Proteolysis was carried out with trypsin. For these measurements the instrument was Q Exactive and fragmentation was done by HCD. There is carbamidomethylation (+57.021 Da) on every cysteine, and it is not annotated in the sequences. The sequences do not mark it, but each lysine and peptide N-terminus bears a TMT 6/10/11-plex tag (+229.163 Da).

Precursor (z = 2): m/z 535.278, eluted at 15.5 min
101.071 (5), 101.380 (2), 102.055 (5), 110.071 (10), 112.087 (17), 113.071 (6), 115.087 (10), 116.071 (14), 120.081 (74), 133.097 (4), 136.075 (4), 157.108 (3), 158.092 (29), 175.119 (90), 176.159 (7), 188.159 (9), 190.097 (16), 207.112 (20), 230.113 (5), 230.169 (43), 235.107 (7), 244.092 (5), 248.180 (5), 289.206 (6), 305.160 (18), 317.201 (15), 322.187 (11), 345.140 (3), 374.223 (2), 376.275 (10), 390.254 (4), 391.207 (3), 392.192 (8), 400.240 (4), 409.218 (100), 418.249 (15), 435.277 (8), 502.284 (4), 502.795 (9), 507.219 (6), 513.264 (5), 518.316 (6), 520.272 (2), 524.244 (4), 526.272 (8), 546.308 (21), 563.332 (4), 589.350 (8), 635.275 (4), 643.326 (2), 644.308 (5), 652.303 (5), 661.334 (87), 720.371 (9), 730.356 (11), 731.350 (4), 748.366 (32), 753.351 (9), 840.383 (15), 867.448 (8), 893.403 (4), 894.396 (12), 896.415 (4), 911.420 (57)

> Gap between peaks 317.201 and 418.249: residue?
Observed 101.048, residue mass 101.048, matched to threonine (T).

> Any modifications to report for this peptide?
Yes. Reportable: deamidation on N4.

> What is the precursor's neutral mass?
1068.541 Da, i.e. (m/z − 1.00728) × 2.

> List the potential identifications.
  STQN(deam)SFR [near certain]

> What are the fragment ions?
409.22	y3
175.12	y1
661.33	b4
120.08	imm(F)
230.17	tag ion
748.37	b5
158.09	y1-NH3
546.31	b3
207.11	internal SF-CO
305.16	y2-NH3
112.09	imm(R-NH3)
418.25	b2
317.20	b1
730.36	b5-H2O
322.19	y2
753.35	y6
720.37	a5
392.19	y3-NH3
526.27	precursor-H2O++
235.11	internal SF
518.32	a3
289.21	a1
507.22	y4-NH3
652.30	y5
244.09	internal QN(deam)
230.11	internal TQ
101.07	imm(Q)
644.31	b4-NH3
390.25	a2
400.24	b2-H2O
635.28	y5-NH3
524.24	y4
345.14	internal TQN(deam)
391.21	y3-H2O
157.11	y1-H2O
643.33	b4-H2O

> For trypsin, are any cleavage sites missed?
Zero.